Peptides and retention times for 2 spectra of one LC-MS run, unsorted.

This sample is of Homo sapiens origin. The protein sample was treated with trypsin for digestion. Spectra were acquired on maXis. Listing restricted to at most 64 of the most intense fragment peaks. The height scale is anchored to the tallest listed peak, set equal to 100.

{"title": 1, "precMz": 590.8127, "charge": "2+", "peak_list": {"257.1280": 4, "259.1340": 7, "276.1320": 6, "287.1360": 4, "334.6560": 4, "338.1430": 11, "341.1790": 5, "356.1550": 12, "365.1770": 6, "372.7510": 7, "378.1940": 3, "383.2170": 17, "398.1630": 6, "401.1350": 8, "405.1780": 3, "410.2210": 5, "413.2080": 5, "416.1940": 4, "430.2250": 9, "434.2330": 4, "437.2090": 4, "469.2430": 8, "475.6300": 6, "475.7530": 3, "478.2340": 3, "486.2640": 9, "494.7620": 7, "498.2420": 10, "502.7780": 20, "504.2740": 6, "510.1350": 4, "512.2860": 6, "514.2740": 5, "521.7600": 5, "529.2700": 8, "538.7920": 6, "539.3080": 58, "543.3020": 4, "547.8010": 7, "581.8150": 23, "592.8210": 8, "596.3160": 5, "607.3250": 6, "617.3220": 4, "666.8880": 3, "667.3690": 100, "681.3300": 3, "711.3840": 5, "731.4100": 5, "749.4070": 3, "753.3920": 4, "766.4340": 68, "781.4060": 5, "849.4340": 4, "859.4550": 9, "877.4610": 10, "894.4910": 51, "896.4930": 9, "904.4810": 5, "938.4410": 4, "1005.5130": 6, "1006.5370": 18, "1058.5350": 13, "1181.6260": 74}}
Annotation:
667.3690: y6
766.4340: y7
539.3080: y5
894.4910: y8
581.8150: parent-H2O^2
383.2170: y3
877.4610: y8-NH3
538.7920: y10-NH3^2
257.1280: internal QQ
287.1360: b3
681.3300: b7-H2O
749.4070: y7-NH3
Plausible peptides:
  SAQQVQGVHAR (high)
Eluted at 9.0 min

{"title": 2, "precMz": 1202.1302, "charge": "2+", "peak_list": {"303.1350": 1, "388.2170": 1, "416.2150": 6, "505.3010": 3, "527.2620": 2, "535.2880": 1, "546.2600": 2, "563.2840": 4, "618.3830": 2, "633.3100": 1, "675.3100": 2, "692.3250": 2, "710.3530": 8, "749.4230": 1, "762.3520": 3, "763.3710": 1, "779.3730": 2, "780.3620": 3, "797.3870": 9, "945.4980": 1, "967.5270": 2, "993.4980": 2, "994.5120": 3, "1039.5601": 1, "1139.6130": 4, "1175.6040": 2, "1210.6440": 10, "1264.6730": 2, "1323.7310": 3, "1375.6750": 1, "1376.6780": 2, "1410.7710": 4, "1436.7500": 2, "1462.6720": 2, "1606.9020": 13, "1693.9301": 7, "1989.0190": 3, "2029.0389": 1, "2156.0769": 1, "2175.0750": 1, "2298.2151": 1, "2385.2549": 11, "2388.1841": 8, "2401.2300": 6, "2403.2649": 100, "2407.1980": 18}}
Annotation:
2403.2649: parent
1606.9020: y16
1210.6440: y12
797.3870: b7
710.3530: b6
1693.9301: y17
416.2150: b4
1139.6130: y11
563.2840: b5
1410.7710: y14
1323.7310: y13
780.3620: b7-NH3
505.3010: y5
1175.6040: b11-H2O
967.5270: y9
618.3830: y6
993.4980: b9
1436.7500: b14
1264.6730: b12
546.2600: b5-NH3
779.3730: b7-H2O
535.2880: a5
749.4230: y7
303.1350: b3
2156.0769: b21
388.2170: a4
2298.2151: y22-H2O
Plausible peptides:
  STNIFFSPVSIATAFAMLSLGTK (high)
Eluted at 47.7 min